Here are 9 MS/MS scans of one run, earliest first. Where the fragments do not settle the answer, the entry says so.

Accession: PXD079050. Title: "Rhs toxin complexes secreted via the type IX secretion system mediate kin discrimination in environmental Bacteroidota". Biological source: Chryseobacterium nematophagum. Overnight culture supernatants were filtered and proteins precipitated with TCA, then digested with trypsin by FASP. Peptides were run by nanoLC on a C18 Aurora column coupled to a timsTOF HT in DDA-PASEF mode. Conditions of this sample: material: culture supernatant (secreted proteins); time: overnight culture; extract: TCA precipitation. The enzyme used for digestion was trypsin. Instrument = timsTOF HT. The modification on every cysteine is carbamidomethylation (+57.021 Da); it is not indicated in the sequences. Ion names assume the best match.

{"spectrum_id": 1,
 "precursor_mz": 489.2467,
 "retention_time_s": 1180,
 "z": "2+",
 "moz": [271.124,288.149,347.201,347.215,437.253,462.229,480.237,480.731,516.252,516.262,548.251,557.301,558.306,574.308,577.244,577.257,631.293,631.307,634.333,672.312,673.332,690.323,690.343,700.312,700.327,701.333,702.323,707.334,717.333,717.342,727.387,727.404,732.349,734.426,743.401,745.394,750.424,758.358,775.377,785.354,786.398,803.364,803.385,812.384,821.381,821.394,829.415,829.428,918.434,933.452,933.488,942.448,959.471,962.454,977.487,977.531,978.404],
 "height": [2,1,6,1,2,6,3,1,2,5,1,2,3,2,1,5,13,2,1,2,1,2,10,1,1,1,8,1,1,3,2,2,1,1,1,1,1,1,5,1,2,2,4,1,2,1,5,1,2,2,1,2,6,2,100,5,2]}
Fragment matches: y3 at 347.201, y4 at 462.229, y5 at 577.257, y6 at 690.343, b2 at 288.149, b4 at 516.262, b5 at 631.293, b6 at 702.323, b7 at 803.364, y7-NH3 at 829.415, b2-NH3 at 271.124, b7-H2O at 785.354, a7 at 775.377, parent-H2O^2 at 480.237, parent-NH3^2 at 480.731, parent at 977.487
ID: MRIDDATR
Est. probability: 99%
Chemical formula: C38H68N14O14S; Precursor error: +2.9 ppm; Bond coverage: 6 of 7; Protein match: Dipeptidyl-peptidase (D1632_14850, A0A3M7L9F0); Precursor neutral mass: 976.479 Da

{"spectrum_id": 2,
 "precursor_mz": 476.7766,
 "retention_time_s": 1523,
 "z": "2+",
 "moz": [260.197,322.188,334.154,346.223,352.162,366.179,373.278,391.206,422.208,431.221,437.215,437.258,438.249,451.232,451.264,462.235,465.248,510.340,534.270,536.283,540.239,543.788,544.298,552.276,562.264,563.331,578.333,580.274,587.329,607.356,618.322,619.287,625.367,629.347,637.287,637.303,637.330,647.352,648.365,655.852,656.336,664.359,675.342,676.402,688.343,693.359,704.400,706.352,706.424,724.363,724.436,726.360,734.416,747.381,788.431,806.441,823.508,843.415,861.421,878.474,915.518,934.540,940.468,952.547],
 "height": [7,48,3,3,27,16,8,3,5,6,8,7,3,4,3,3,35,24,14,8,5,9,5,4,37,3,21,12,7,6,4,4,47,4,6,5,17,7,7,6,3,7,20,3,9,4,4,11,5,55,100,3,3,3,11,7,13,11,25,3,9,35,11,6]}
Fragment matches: y2 at 260.197, y3 at 373.278, y4 at 510.340, y5 at 625.367, y6 at 724.436, y7 at 823.508, b5 at 580.274, b6 at 693.359, b7 at 806.441, y5-H2O at 607.356, y6-H2O at 706.424, b5-H2O at 562.264, b6-H2O at 675.342, b7-H2O at 788.431, a5 at 552.276, parent at 952.547, int(VDH) at 352.162, int(DHI) at 366.179, int(VVDH) at 451.232, int(VDHI) at 465.248
ID: EVVDHIIK
Est. probability: 99%
Chemical formula: C43H73N11O13; Precursor error: -0.3 ppm; Bond coverage: 7 of 7; Protein match: 4-hydroxy-tetrahydrodipicolinate synthase (dapA, A0A3M7LAL7); Precursor neutral mass: 951.539 Da

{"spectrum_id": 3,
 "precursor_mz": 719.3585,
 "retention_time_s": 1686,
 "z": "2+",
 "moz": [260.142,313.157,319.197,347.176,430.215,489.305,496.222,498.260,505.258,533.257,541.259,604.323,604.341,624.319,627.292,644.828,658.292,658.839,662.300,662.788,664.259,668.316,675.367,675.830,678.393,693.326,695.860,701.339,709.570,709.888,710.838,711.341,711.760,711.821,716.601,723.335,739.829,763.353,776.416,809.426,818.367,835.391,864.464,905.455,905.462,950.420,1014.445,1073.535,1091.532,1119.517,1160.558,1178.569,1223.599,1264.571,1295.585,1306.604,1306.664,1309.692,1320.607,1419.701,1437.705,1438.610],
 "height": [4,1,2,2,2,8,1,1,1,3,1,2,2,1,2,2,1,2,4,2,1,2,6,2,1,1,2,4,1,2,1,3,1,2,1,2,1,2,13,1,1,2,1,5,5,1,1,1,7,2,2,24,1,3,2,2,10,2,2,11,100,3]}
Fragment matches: y3 at 319.197, y5 at 489.305, y6 at 604.323, y7 at 675.367, y8 at 776.416, y9 at 905.455, y10 at 1091.532, y11 at 1178.569, y12 at 1306.664, b2 at 260.142, b3 at 347.176, b4 at 533.257, b5 at 662.300, b6 at 763.353, b10 at 1119.517, y10-H2O at 1073.535, y11-H2O at 1160.558, y12-H2O^2 at 644.828, a4 at 505.258, parent-NH3^2 at 710.838, parent at 1437.705
ID: MKSWETADGLATK
Est. probability: 99%
Chemical formula: C62H100N16O21S; Precursor error: +3.8 ppm; Bond coverage: 9 of 12; Protein match: Insulinase family protein (D1632_00705, A0A3M7LG34); Precursor neutral mass: 1436.702 Da

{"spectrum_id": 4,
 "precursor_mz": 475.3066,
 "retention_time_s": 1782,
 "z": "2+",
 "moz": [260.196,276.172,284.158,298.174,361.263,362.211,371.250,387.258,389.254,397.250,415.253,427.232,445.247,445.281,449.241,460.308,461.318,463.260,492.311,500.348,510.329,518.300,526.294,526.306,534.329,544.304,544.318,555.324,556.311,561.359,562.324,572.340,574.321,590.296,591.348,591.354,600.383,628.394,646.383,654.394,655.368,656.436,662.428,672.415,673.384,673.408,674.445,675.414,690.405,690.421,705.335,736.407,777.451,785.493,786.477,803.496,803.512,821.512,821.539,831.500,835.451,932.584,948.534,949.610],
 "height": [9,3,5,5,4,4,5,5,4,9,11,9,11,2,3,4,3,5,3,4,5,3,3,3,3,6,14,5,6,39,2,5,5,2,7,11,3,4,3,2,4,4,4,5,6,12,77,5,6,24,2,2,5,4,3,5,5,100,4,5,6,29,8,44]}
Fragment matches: y2 at 260.196, y4 at 460.308, y5 at 561.359, y6 at 674.445, y7 at 821.512, b2 at 276.172, b3 at 389.254, b5 at 591.348, b6 at 690.421, b7 at 803.496, y6-H2O at 656.436, b5-NH3 at 574.321, b6-H2O at 672.415, b6-NH3 at 673.384, b7-H2O at 785.493, b7-NH3 at 786.477, a3 at 361.263, parent at 949.610, int(ITTV) at 415.253
ID: KFITTVLK
Est. probability: 99%
Chemical formula: C46H80N10O11; Precursor error: -2.3 ppm; Bond coverage: 7 of 7; Precursor neutral mass: 948.599 Da

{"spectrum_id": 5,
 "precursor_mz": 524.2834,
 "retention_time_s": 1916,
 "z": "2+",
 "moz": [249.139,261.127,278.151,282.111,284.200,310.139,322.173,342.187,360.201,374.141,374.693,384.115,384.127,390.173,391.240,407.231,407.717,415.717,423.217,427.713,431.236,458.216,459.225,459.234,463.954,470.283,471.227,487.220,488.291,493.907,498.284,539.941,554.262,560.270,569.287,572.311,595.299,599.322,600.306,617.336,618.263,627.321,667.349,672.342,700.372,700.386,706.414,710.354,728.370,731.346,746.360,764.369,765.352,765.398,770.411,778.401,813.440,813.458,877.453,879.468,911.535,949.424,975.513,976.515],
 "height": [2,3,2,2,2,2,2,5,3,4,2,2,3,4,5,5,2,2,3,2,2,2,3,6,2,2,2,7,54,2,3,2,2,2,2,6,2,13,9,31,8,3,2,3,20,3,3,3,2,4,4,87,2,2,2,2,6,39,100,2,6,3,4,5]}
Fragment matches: y2 at 278.151, y3 at 391.240, y4 at 488.291, y5 at 617.336, y6 at 764.369, y7 at 877.453, y8 at 976.515, b3 at 284.200, b4 at 431.236, b5 at 560.270, b7 at 770.411, y2-NH3 at 261.127, y4-H2O at 470.283, y5-H2O at 599.322, y5-NH3 at 600.306, y6-CH4SO at 700.372, y6-H2O at 746.360, y7-CH4SO at 813.458, b7-CH4SO at 706.414, int(PIM) at 342.187, int(M[Oxidation]EP) at 374.141, int(EPIM) at 471.227, int(IM[Oxidation]EP) at 487.220
ID: AVIM[Oxidation]EPIMK
Est. probability: 99%
Chemical formula: C46H82N10O13S2; Precursor error: +1.7 ppm; Bond coverage: 7 of 8; Protein match: Elongation factor G (fusA, A0A3M7LG00); Precursor neutral mass: 1046.552 Da

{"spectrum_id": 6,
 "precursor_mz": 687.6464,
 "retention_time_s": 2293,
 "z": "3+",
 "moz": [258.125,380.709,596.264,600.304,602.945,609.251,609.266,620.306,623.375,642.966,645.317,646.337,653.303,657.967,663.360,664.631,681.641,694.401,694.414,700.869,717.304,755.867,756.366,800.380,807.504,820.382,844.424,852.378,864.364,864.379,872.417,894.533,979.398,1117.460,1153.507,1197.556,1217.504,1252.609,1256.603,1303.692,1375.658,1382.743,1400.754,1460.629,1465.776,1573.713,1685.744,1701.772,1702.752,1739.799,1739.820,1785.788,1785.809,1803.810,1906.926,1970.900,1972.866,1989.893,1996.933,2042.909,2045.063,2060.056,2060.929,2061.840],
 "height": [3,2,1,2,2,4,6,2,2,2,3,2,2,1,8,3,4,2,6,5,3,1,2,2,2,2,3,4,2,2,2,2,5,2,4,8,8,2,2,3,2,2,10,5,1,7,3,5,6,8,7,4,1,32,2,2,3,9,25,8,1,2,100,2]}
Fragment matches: y5 at 717.304, y6 at 864.379, y7 at 979.398, y9 at 1217.504, y9^2 at 609.251, y11 at 1460.629, y12 at 1573.713, y13 at 1702.752, y14 at 1803.810, y15 at 1989.893, b2 at 258.125, b7 at 844.424, b10 at 1197.556, b14 at 1785.788, y5-CH4SO at 653.303, y6-CH4SO at 800.380, y9-CH4SO at 1153.507, y13-NH3 at 1685.744, y14-CH4SO at 1739.799, y15-NH3 at 1972.866, parent-H2O^3 at 681.641, parent at 2060.929
ID: AWTELKDTHDFFM[Oxidation]M[Oxidation]TR
Est. probability: 99%
Chemical formula: C91H133N23O28S2; Precursor error: +2.0 ppm; Bond coverage: 10 of 15; Protein match: Hemin-degrading factor (D1632_13115, A0A3M7L732); Precursor neutral mass: 2059.917 Da

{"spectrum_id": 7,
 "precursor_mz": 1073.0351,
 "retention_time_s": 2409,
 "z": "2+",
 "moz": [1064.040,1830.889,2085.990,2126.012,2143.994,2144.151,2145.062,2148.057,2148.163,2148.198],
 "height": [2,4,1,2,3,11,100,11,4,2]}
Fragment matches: parent-H2O^2 at 1064.040, parent at 2145.062
ID: ATYMNLGKYEIEDQISAAK
Est. probability: 60%
Precursor neutral mass: 2144.056 Da

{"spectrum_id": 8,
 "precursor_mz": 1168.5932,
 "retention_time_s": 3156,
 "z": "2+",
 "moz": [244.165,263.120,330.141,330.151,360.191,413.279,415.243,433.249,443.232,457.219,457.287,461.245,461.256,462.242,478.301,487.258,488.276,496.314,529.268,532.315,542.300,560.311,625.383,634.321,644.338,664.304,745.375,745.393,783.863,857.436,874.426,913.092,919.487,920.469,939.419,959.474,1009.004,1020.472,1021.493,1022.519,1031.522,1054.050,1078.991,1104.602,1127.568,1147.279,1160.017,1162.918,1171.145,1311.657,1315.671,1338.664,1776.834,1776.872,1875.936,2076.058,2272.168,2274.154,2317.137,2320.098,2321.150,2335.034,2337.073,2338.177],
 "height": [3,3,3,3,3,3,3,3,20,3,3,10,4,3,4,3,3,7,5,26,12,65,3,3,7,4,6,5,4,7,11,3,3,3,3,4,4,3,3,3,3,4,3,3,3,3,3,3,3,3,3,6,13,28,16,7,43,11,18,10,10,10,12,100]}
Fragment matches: y2 at 244.165, y8 at 644.338, y9 at 745.375, y10 at 874.426, y11 at 1021.493, y17^2 at 783.863, y19 at 1776.872, y20 at 1875.936, y22 at 2076.058, b4 at 461.245, b5 at 560.311, b9 at 1031.522, b13 at 1315.671, b3-H2O at 330.151, b4-H2O at 443.232, b5-CH4SO at 496.314, b5-H2O at 542.300, b11-H2O at 1127.568, a4 at 433.249, a5 at 532.315, int(LSIV) at 413.279
ID: M[Oxidation]LSIVPLM[Oxidation]NGGGLFETGAGGSAPK
Est. probability: 90%
Chemical formula: C101H166N26O33S2; Precursor error: +7.1 ppm; Bond coverage: 10 of 23; Precursor neutral mass: 2335.172 Da

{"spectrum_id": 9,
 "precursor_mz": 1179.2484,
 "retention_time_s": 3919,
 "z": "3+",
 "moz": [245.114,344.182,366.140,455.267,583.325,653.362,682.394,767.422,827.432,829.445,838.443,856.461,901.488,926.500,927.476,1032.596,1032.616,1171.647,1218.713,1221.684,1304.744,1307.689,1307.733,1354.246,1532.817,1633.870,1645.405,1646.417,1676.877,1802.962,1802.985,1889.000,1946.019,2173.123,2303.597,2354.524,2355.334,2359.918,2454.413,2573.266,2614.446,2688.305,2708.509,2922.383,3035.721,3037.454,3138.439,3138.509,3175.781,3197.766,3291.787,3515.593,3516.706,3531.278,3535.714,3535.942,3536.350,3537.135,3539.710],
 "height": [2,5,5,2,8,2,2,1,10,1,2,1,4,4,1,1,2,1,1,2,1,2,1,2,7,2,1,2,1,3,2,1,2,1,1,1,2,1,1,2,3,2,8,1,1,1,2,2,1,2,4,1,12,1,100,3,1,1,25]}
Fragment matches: y13 at 1532.817, y14 at 1633.870, y16^2 at 901.488, y17 at 1889.000, y18 at 1946.019, y20 at 2173.123, y24 at 2573.266, y25 at 2688.305, y27 at 2922.383, y28 at 3037.454, y29 at 3138.509, parent at 3535.714
ID: GNLITDSFDNNGDNLGSPATPEEVEAFLTKLEK
Est. probability: 90%
Chemical formula: C153H239N39O57; Precursor error: +6.5 ppm; Bond coverage: 11 of 32; Protein match: Thioredoxin family protein (D1632_07040, A0A3M7L9C5); Precursor neutral mass: 3534.723 Da